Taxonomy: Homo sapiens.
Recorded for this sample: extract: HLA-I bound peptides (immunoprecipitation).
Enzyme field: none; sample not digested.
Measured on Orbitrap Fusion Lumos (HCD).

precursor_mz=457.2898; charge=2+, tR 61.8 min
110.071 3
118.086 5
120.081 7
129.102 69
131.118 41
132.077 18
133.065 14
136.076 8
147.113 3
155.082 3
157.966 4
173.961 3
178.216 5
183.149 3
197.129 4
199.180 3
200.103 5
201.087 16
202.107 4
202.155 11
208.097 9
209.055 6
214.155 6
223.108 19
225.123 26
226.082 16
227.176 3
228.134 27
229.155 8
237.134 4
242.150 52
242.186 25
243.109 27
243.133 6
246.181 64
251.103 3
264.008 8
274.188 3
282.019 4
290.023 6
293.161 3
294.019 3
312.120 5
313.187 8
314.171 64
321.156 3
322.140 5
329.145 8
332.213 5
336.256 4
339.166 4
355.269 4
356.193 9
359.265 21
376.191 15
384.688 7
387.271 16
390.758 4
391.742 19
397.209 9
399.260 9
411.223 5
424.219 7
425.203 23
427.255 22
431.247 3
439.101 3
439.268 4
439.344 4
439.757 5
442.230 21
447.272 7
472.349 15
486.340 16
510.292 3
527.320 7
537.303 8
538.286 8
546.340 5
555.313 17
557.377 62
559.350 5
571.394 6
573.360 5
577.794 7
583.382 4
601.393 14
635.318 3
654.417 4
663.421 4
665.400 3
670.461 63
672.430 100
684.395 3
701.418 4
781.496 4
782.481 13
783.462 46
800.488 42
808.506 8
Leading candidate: IQAELLKV
How sure: near certain
Modifications: none | Formula: C42H76N10O12 | Theoretical neutral mass: 912.5644 Da | Mass error: +0.7 ppm | Bonds covered: 7 of 7 | Protein's organism: Homo sapiens | Measured neutral mass: 912.565 Da | Order taken from the database: none
Annotation: 672.430 -> y_6 | 314.171 -> int(AEL) | 246.181 -> y_2 | 242.150 -> b_2 | 783.462 -> y_7-NH3 | 800.488 -> y_7 | 225.123 -> b_2-NH3 | 425.203 -> b_4-NH3 | 427.255 -> int(AELL) | 359.265 -> y_3 | 442.230 -> b_4 | 391.742 -> y_7-H2O^2 | 555.313 -> b_5 | 472.349 -> y_4 | 601.393 -> y_5 | 782.481 -> y_7-H2O | 329.145 -> int(QAE) | 537.303 -> b_5-H2O | 313.187 -> b_3 | 538.286 -> b_5-NH3 | 229.155 -> y_2-NH3 | 527.320 -> a_5 | 424.219 -> b_4-H2O | 214.155 -> a_2 | 118.086 -> y_1 | 355.269 -> int(LLK) | 654.417 -> y_6-H2O | 583.382 -> y_5-H2O